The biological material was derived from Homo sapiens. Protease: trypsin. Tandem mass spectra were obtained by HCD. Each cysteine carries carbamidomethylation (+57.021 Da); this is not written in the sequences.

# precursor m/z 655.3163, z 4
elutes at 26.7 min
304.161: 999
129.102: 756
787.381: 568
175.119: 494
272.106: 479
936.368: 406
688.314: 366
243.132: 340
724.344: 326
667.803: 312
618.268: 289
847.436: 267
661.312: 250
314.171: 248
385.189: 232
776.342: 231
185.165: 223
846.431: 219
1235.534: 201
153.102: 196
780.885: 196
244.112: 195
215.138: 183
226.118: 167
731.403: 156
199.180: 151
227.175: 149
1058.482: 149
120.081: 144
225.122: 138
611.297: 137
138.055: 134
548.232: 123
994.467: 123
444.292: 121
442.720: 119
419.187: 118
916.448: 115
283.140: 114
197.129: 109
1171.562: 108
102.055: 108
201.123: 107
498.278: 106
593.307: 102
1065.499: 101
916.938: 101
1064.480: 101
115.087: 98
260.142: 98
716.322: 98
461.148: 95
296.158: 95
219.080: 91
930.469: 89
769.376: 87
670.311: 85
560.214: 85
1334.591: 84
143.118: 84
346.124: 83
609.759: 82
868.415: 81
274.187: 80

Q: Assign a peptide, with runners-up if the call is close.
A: [+43.0058]-VKDTEDVPMILVGNKCDLEDER - 99%

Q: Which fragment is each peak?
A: 102.055 = E immonium, 115.087 = a1, 175.119 = y1, 304.161 = y2, 346.124 = int(DTE), 419.187 = y3, 461.148 = int(DTED), 548.232 = y4, 609.759 = y10-NH3(2+), 618.268 = y10(2+), 661.312 = y5, 667.803 = y11(2+), 724.344 = y12(2+), 769.376 = b14-NH3(2+), 776.342 = y6, 780.885 = y13(2+), 936.368 = y7, 1058.482 = b9, 1064.480 = y8, 1171.562 = b10, 1235.534 = y10, 1334.591 = y11

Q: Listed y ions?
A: y1, y2, y3, y4, y5, y6, y7, y8, y10, y11, y12 and y13.